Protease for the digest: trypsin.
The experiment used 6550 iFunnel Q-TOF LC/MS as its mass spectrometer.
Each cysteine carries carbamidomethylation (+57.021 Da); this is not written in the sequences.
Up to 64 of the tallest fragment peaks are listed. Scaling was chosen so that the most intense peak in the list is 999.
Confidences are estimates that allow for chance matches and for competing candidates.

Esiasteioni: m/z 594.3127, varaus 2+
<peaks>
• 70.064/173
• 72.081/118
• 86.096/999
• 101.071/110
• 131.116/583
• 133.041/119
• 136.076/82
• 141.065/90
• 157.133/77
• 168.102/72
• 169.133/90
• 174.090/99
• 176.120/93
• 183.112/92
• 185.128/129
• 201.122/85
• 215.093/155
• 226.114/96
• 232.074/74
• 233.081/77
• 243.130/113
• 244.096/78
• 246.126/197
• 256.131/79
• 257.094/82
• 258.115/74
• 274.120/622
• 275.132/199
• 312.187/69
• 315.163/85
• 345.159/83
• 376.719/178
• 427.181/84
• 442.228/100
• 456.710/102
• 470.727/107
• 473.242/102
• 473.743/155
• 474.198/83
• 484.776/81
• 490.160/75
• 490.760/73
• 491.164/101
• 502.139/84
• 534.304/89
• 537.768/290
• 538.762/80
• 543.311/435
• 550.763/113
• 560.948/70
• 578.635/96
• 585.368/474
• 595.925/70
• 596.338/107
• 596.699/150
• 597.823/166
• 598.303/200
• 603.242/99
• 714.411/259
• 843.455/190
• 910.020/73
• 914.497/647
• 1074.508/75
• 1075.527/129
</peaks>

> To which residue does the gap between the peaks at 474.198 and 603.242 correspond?
Gap: 129.044 | Match: glutamate (E) | Residue mass: 129.043

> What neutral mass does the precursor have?
1186.611 Da, obtained as 2 × (m/z − 1.00728).

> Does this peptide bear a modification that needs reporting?
No, nothing to report.

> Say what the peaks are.
- 585.368: y5+
- 714.411: y6+ +E
- 843.455: y7+ +E
- 914.497: y8+ +A
- 1074.508: y9+ +C
- 537.768: y9++
- 274.120: b2+ +IC
- 345.159: b3+ +A
- 474.198: b4+ +E
- 603.242: b5+ +E
- 246.126: a2+
- 232.074: int CA
- 427.181: int AEEP
- 490.160: int CAEE
- 70.064: immonium P
- 72.081: immonium V
- 86.096: immonium L/I
- 133.041: immonium C(cam)

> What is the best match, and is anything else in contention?
  ICAEEPTLVR 90%

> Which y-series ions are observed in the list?
y5, y6, y7, y8 and y9.

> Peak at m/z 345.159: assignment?
m/z 345.159 corresponds to b3+, i.e. the first 3 residues (ICA), charge 1+.

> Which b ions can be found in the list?
b2, b3, b4 and b5.